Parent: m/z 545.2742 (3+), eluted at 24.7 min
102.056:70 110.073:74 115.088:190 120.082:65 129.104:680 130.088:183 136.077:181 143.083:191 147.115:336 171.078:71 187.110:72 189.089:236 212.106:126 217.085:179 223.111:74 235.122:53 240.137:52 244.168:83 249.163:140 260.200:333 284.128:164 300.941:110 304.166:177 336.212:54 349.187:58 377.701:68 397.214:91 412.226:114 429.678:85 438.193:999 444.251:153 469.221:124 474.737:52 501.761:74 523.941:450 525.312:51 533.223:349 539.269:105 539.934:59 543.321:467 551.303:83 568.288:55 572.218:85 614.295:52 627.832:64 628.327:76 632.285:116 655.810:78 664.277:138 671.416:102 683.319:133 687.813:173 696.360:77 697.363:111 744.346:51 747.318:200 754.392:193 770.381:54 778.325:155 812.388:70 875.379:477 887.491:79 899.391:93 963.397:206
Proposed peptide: RM[Oxidation]GGDVDSEKPGEIK
ID confidence: 99%
PTMs: oxidation on M2 | Elemental formula: C66H112N20O26S | Monoisotopic mass: 1632.7777 Da | Cleavages seen: 7 of 14 | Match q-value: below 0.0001 | Order taken from the database: R1-D5, S8-E9, P11-E13
Labelled peaks:
129.104  y1-H2O
543.321  y5
523.941  parent-CH4SO+++
533.223  b5
147.115  y1
260.200  y2
963.397  b9
747.318  b7
130.088  y1-NH3
687.813  b13++
284.128  PGE internal
444.251  y8++
683.319  b7-CH4SO
469.221  b5-CH4SO
632.285  b6
412.226  EKPG internal
539.269  parent-H2O+++
671.416  y6
899.391  b9-CH4SO
397.214  PGEI internal
551.303  y10++
887.491  y8
628.327  y12-H2O++
501.761  y9++
102.056  imm E
568.288  b6-CH4SO
336.212  y6++
744.346  b14++
525.312  y5-H2O

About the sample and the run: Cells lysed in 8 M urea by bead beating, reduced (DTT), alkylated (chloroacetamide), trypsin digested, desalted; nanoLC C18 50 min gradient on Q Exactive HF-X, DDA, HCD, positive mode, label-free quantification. Recorded for this sample: material: bacterial cells; medium: meat simulation medium; time: exponential growth phase. Enzyme: trypsin. Instrument: Q Exactive HF-X; fragmentation: HCD.